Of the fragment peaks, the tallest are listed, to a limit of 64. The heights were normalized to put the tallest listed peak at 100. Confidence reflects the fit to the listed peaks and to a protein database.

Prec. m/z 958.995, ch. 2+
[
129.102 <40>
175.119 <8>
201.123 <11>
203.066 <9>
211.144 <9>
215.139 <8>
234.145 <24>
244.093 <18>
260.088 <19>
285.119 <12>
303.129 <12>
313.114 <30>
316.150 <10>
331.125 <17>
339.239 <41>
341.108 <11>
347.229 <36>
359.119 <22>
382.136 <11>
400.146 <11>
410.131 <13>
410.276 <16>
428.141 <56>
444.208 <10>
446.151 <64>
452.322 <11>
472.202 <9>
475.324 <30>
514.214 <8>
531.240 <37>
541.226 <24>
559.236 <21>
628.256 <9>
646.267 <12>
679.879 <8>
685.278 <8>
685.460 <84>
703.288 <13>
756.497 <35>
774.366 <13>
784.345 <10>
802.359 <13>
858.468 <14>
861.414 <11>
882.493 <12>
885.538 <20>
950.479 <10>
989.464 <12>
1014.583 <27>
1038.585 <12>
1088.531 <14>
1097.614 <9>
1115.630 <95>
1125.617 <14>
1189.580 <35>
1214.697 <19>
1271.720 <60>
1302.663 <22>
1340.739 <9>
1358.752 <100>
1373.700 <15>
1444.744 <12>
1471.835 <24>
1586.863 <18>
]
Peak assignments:
y2 234.15
y3 347.23
y4 475.32
y6 685.46
y7 756.50
y8 885.54
y9 1014.58
y10 1115.63
y11 1214.70
y12 1271.72
y13 1358.75
y13++ 679.88
y14 1471.84
y15 1586.86
b2 203.07
b3 260.09
b4 331.13
b5 446.15
b6 559.24
b7 646.27
b8 703.29
b9 802.36
y1-H2O 129.10
y10-H2O 1097.61
y13-H2O 1340.74
b4-H2O 313.11
b5-H2O 428.14
b6-H2O 541.23
b7-H2O 628.26
b8-H2O 685.28
b9-H2O 784.35
a4 303.13
a6 531.24
a9 774.37
p-NH3++ 950.48
int(LS) 201.12
int(PL) 211.14
int(N[Deamidated]GA) 244.09
int(DLS) 316.15
int(PLK) 339.24
int(N[Deamidated]GAD) 359.12
int(APLK) 410.28
int(PLKL) 452.32
Possible peptides:
1. SN[Deamidated]GADLSGVTEEAPLKLSK, 99%
Elemental formula: C81H137N21O32
Monoisotopic mass: 1915.9739 Da
Share of listed intensity explained: 81%
Protein: Alpha-1-antitrypsin (SERPINA1, P01009)
Residues: 337-355
Organism: Homo sapiens
Residues whose order the peaks leave open: S1-N2, P14-L15, S18-K19

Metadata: Derived from Homo sapiens. Conditions of this sample: clinical group: histologically normal; time: fetal; material: gut; extract: basic reversed-phase peptide fractionation; method: basic reversed-phase fractionation, LTQ Orbitrap Elite; fraction: 04. Fragmentation mode: HCD.